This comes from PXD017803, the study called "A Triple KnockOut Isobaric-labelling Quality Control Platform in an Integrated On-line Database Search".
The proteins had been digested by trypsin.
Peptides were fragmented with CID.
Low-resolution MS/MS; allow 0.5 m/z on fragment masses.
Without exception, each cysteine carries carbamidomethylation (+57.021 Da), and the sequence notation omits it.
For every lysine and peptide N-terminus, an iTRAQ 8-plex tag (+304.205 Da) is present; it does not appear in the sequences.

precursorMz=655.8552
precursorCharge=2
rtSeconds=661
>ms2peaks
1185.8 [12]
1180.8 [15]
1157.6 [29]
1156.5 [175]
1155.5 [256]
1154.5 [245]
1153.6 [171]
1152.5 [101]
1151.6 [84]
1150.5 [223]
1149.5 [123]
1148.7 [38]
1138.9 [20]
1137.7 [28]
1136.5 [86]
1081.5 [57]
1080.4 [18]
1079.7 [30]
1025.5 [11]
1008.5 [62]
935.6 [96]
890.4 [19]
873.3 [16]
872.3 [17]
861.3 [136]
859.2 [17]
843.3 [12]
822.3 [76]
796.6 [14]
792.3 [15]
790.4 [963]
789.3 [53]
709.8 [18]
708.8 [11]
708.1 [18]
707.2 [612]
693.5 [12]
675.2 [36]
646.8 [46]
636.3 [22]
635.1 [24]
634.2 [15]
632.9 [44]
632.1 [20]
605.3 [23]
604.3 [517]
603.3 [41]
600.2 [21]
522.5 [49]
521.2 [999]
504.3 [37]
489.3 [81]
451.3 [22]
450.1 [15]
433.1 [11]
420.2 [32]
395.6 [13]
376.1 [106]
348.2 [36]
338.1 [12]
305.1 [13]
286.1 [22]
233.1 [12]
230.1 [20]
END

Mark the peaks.
521.2: y4
707.2: y6
822.3: y7
935.6: y8
376.1: b1
489.3: b2
604.3: b3
675.2: b4
790.4: b5
861.3: b6
1008.5: b7
1136.5: b8
286.1: y2-NH3
504.3: y4-NH3
348.2: a1
646.8: precursor-H2O 2+
605.3: b3 13C
708.1: y6 13C
1137.7: b8 13C

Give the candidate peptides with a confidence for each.
ALDADAFQR, 99%